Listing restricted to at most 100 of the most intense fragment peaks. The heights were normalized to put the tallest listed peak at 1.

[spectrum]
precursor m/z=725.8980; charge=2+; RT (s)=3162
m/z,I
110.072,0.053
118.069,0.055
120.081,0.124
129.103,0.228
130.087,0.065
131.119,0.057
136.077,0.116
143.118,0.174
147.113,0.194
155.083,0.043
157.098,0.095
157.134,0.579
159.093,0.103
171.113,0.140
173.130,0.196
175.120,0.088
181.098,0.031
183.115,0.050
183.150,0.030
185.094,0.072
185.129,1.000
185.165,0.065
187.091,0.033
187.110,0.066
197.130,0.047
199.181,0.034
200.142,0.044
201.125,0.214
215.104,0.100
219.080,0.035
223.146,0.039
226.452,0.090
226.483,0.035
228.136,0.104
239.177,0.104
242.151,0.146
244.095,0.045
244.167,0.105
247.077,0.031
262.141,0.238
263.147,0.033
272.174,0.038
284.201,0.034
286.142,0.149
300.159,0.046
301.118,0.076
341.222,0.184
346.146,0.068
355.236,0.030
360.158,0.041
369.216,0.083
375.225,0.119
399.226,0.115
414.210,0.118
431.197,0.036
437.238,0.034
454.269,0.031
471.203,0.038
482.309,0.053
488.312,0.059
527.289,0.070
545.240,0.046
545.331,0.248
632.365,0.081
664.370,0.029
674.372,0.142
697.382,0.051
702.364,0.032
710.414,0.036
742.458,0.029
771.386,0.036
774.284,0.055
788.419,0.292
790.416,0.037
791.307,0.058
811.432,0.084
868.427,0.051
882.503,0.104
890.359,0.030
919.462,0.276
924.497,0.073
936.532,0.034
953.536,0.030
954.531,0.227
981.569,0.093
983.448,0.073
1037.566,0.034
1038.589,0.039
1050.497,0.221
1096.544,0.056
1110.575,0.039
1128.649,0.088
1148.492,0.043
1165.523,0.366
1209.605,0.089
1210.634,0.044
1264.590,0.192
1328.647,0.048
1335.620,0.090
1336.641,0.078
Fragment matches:
mz,ion
147.113,y1 +K
244.167,y2 +P
341.222,y3 +P
1037.566,y9
228.136,b2 +LN
414.210,b3 +W
527.289,b4 +L
924.497,b7 +LHF
1110.575,b9 +GE
129.103,y1-H2O
130.087,y1-NH3
200.142,a2
110.072,imm(H)
120.081,imm(F)
159.093,imm(W)
Peptide candidates:
1. LNWLLHFGEPPK (prob. 0.90)
PTMs: none
Formula: C71H103N17O16
Calculated mass: 1449.7769 Da
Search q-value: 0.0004
Measured neutral mass: 1449.781 Da
Residues the ladder does not order: L1-N2, L5-F7, G8-E9

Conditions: The peptides come from proteins digested with trypsin. Precursors were fragmented using HCD.